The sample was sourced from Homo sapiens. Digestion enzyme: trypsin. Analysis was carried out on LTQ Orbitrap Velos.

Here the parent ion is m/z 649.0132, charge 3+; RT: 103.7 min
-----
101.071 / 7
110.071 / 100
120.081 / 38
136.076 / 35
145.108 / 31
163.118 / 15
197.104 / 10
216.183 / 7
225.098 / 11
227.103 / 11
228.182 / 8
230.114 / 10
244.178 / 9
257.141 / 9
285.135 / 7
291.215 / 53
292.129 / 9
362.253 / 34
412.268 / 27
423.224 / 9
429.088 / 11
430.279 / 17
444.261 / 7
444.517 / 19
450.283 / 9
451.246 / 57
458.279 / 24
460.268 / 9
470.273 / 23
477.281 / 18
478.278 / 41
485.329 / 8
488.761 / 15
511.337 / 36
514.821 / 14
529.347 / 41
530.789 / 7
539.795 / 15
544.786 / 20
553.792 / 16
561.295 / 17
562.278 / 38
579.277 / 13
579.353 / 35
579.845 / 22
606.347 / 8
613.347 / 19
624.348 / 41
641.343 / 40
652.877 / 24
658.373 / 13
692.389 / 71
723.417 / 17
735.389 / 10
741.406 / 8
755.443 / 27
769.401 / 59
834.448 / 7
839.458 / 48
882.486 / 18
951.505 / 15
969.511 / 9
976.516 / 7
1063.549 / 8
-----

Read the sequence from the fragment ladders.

Taking the precursor at m/z 649.0132 with its charge of 3+, we get a neutral mass of 1944.018 Da.

Take water plus a proton (19.018) as the start and read the y series from the C-terminus:
y1 291.215: +272.197 = K(+144.10)
y2 451.246: +160.031 = C(+57.02)
y4 692.389: +241.143 = a mass that would fit L/I + Q
y5 839.458: +147.069 = F
y6 976.516: +137.058 = H
y7 1063.549: +87.033 = S
Step from the final y ion to the whole peptide (MH+): 881.48 = unidentified residues

The b series is read from the N-terminus and starts from a proton (1.007):
b1 244.178: +243.171 = V with the terminal +144.10
b3 478.278: +234.100 = a mass that would fit A + Y, or F + S, or H + P
b4 641.343: +163.065 = Y
b5 769.401: +128.058 = Q
b6 882.486: +113.085 = L/I
b7 969.511: +87.025 = S

Combined: (+144.10)-V[gap 234.100]YQLSHF[gap 241.143]C(+57.02)K(+144.10). These steps give only the mass of each gap. Any L could be I.

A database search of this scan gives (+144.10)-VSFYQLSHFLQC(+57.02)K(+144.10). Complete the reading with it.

234.100 Da is SF, whose residues add up to 234.100.
241.143 Da is LQ, whose residues add up to 241.143.
Calculated mass 1944.017 Da; observed 1944.018 Da.

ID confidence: 0.99
Fragment assignments: 101.07: imm(Q), 110.07: imm(H), 120.08: imm(F), 136.08: imm(Y), 145.11: cleaved tag, 197.10: int. SH-CO, 216.18: a1+, 225.10: int. SH, 244.18: b1+, 257.14: int. HF-CO, 285.14: int. HF, 291.22: y1+, 292.13: int. YQ, 450.28: a3+, 451.25: y2+, 460.27: b3-H2O+, 478.28: b3+, 488.76: y6++, 544.79: b8-H2O++, 553.79: b8++, 561.30: y3-H2O+, 562.28: y3-NH3+, 613.35: a4+, 641.34: b4+, 692.39: y4+, 741.41: a5+, 769.40: b5+, 839.46: y5+, 882.49: b6+, 951.51: b7-H2O+, 969.51: b7+, 976.52: y6+, 1063.55: y7+